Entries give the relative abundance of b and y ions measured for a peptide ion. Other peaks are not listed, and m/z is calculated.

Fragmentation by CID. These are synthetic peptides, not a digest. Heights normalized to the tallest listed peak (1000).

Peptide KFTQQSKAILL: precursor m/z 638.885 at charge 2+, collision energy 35
245.186 (100) = y2,
276.171 (60) = b2,
358.270 (20) = y3,
377.218 (40) = b3,
424.735 (20) = b7(2+),
460.253 (90) = b8(2+),
505.277 (60) = b4,
516.795 (610) = b9(2+),
557.402 (30) = y5,
573.338 (1000) = b10(2+),
574.837 (20) = y10(2+),
644.434 (20) = y6,
720.367 (100) = b6,
772.493 (20) = y7,
848.462 (110) = b7,
900.551 (20) = y8,
919.500 (80) = b8,
1001.599 (80) = y9,
1032.584 (230) = b9,
1148.667 (80) = y10

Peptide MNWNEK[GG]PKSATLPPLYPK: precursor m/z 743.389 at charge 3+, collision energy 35
244.166 (50) = y2,
246.091 (80) = b2,
357.713 (90) = y6(2+),
407.229 (20) = y3,
414.255 (40) = y7(2+),
432.170 (70) = b3,
464.779 (10) = y8(2+),
500.297 (10) = y9(2+),
520.313 (20) = y4,
543.813 (20) = y10(2+),
546.213 (40) = b4,
571.774 (60) = b8(2+),
607.861 (20) = y11(2+),
615.290 (60) = b9(2+),
617.366 (70) = y5,
650.809 (90) = b10(2+),
656.387 (420) = y12(2+),
675.255 (120) = b5,
701.333 (70) = b11(2+),
714.419 (700) = y6,
757.875 (140) = b12(2+),
777.456 (220) = y13(2+),
806.401 (20) = b13(2+),
827.503 (100) = y7,
841.977 (290) = y14(2+),
898.999 (480) = y15(2+),
911.469 (20) = b15(2+),
917.393 (140) = b6,
928.550 (150) = y8,
992.039 (380) = y16(2+),
993.001 (1000) = b16(2+),
999.587 (60) = y9,
1014.446 (10) = b7,
1041.527 (50) = b17(2+),
1049.060 (250) = y17(2+),
1086.619 (100) = y10,
1214.714 (10) = y11,
1311.767 (30) = y12,
1514.742 (10) = b12

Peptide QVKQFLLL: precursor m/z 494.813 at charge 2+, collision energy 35
242.648 (10) = b4(2+),
245.186 (230) = y2,
356.229 (80) = b3,
358.270 (70) = y3,
372.724 (200) = b6(2+),
381.250 (10) = y6(2+),
429.266 (1000) = b7(2+),
484.288 (120) = b4,
505.338 (70) = y4,
631.356 (80) = b5,
633.397 (60) = y5,
744.440 (490) = b6,
857.524 (500) = b7

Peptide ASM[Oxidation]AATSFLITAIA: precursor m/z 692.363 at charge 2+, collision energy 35
274.176 (200) = y3,
375.224 (300) = y4,
448.186 (300) = b5,
488.308 (300) = y5,
549.234 (400) = b6,
601.392 (600) = y6,
636.266 (600) = b7,
748.460 (400) = y7,
783.334 (400) = b8,
835.492 (600) = y8,
896.418 (300) = b9,
936.540 (500) = y9,
1009.502 (1000) = b10,
1110.550 (500) = b11,
1181.587 (1000) = b12

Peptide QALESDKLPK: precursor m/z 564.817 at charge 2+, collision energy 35
244.166 (1000) = y2,
465.269 (333) = y8(2+),
485.345 (1000) = y4,
687.404 (667) = y6,
816.446 (667) = y7,
885.468 (667) = b8,
929.530 (667) = y8

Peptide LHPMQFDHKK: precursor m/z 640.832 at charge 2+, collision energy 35
251.150 (390) = b2,
412.267 (80) = y3,
515.761 (130) = y8(2+),
527.294 (10) = y4,
567.779 (60) = b9(2+),
584.290 (60) = y9(2+),
607.302 (20) = b5,
674.362 (10) = y5,
754.370 (10) = b6,
802.421 (10) = y6,
869.397 (100) = b7,
933.461 (20) = y7,
1006.456 (20) = b8,
1030.514 (1000) = y8,
1134.551 (20) = b9

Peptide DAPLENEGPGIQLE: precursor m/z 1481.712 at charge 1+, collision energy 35
640.294 (30) = b6,
656.361 (420) = y6,
713.383 (540) = y7,
769.336 (30) = b7,
826.358 (20) = b8,
842.425 (120) = y8,
956.468 (200) = y9,
980.432 (40) = b10,
1085.511 (90) = y10,
1093.516 (730) = b11,
1221.575 (370) = b12,
1295.648 (1000) = y12,
1334.659 (630) = b13,
1366.685 (90) = y13

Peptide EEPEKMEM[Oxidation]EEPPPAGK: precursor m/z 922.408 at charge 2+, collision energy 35
356.145 (11) = b3,
372.224 (64) = y4,
469.277 (117) = y5,
486.229 (11) = y9(2+),
550.750 (21) = y10(2+),
566.330 (660) = y6,
680.318 (85) = y12(2+),
695.372 (53) = y7,
736.800 (21) = b12(2+),
744.323 (53) = b6,
744.839 (11) = y13(2+),
785.326 (11) = b13(2+),
793.365 (1000) = y14(2+),
820.845 (11) = b14(2+),
824.415 (43) = y8,
849.355 (117) = b15(2+),
857.887 (64) = y15(2+),
873.366 (43) = b7,
971.450 (43) = y9,
1020.401 (202) = b8,
1100.493 (74) = y10,
1149.444 (43) = b9,
1231.533 (149) = y11,
1278.486 (287) = b10,
1359.628 (32) = y12,
1375.539 (21) = b11,
1472.592 (11) = b12,
1640.682 (21) = b14